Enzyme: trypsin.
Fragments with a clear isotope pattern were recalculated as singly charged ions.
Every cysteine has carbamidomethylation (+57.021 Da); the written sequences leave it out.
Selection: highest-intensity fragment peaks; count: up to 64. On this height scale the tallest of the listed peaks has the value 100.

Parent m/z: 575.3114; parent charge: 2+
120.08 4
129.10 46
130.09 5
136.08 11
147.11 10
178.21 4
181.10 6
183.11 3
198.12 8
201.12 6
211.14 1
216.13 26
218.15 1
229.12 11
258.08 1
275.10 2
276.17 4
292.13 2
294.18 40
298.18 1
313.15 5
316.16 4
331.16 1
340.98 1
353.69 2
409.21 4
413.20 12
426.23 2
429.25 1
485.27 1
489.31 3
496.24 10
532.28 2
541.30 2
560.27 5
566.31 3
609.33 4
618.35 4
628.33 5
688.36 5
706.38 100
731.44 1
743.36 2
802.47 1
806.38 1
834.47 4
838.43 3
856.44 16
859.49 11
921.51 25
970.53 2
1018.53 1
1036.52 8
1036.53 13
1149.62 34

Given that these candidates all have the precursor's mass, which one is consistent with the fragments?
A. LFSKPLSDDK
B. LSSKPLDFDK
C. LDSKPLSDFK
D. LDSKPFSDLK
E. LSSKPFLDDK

C
Matched b and y ions per candidate: 2 for A, 4 for B, 13 for C, 10 for D and 3 for E.

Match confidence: 99%
Interpreted peaks: y1 147.11 | y2 294.18 | y3 409.21 | y4 496.24 | y5 609.33 | y6 706.38 | y6++ 353.69 | y7 834.47 | y8 921.51 | y9 1036.53 | b2 229.12 | b5 541.30 | b8 856.44 | y1-H2O 129.10 | y1-NH3 130.09 | y2-H2O 276.17 | y6-H2O 688.36 | y9-H2O 1018.53 | b4-H2O 426.23 | b8-H2O 838.43 | a2 201.12 | prec-H2O++ 566.31 | prec 1149.62 | int SK-H2O 198.12 | int PL 211.14 | int SK 216.13 | int PLS 298.18 | int DSK-H2O 313.15 | int DSK 331.16 | int PLSD 413.20 | int PLSDF 560.27 | immonium F 120.08